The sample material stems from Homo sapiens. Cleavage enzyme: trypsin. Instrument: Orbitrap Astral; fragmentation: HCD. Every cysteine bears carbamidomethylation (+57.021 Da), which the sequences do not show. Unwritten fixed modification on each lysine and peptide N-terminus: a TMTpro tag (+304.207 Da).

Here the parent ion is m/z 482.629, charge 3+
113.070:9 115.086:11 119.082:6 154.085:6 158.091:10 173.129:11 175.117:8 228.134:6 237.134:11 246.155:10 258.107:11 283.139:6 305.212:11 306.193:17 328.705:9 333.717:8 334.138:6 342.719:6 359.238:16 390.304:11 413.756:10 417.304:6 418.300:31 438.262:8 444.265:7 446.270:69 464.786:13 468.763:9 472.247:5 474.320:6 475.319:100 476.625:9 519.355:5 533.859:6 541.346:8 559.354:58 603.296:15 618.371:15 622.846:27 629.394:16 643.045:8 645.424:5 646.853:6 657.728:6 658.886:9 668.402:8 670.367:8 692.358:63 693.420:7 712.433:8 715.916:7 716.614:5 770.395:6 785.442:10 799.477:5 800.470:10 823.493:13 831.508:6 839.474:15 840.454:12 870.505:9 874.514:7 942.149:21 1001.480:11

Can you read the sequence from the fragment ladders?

A precursor at m/z 482.629 with charge 3+ means a neutral mass of 1444.865 Da.

y series from the C-terminal end, starting value H2O + H+ (19.018):
y1 175.117: +156.099 = R
y2 246.155: +71.038 = A
y3 359.238: +113.083 = L/I
y4 446.270: +87.032 = S
y5 559.354: +113.084 = L/I
y? 874.514: +315.160 = a gap of unknown composition
Remaining mass between the last y ion and MH+: 571.36 = a gap of unknown composition

Reading the b ions from the N-terminus, with a proton (1.007) as the start:
b1 418.300: +417.293 = L/I with the terminal +304.21
b2 475.319: +57.019 = G
b4 629.394: +154.075 = a mass that would fit G + P

The complement of y 874.514 lies 97.05 from b 475.319: P
The complement of y 874.514 lies 57.03 from b 629.394: G
The complement of y 559.354 lies 258.13 from b 629.394: a gap of unknown composition

Putting the steps together: LGPG<258.13>LSLAR. This is not a full sequence. Any L could be I.

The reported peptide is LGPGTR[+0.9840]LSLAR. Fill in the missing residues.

Gap 258.13 -> TR[+0.9840] (258.133)
Its calculated mass is 1444.869 Da, and the precursor gives 1444.865.

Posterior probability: 0.90
Interpreted peaks:
158.09,y1-NH3
175.12,y1
246.16,y2
305.21,intact tag
359.24,y3
390.30,a1
418.30,b1
444.27,b6^2
446.27,y4
475.32,b2
476.63,p-H2O^3
541.35,y5-H2O
559.35,y5
629.39,b4
712.43,b5-H2O
799.48,y7-H2O
870.51,b6-NH3
874.51,y8